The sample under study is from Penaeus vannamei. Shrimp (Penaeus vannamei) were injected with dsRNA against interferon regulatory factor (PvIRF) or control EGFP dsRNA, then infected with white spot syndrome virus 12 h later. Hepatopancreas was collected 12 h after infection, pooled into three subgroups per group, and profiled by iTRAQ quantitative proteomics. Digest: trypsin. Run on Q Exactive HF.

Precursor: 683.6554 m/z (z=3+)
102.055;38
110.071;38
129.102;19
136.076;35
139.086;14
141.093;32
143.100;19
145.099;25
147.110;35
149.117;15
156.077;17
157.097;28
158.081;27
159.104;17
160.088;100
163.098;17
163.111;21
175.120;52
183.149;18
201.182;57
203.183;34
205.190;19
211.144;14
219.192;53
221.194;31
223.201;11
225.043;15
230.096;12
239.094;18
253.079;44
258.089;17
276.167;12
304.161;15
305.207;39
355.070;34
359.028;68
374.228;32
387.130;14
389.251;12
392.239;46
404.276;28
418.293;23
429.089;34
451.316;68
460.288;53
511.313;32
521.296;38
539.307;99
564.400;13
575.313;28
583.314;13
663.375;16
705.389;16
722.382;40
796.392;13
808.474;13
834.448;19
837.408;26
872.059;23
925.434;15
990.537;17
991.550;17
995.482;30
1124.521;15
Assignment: [iTRAQ8plex]-SFPC[Carbamidomethyl]EEGTDFDALTR [99%]
Formula: C81[13C]7H133N22[15N]O31S
Monoisotopic mass: 2047.9464 Da
Precursor mass error: -1.0 ppm
Explained intensity: 30%
Cleavages seen: 12 of 14
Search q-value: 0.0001
Protein match: Peritrophin-44-like protein (C7M84_000705, A0A3R7PRT5)
Location: 63-77
Taxon: Penaeus vannamei
Observed mass: 2047.944 Da
Interpreted peaks: 102.055 [immonium E] | 175.120 [y1] | 276.167 [y2] | 387.130 [internal PC[Carbamidomethyl]E] | 389.251 [y3] | 392.239 [b1] | 460.288 [y4] | 511.313 [a2] | 521.296 [b2-H2O] | 539.307 [b2] | 575.313 [y5] | 722.382 [y6] | 796.392 [b4] | 837.408 [y7] | 925.434 [b5] | 995.482 [y9] | 1124.521 [y10]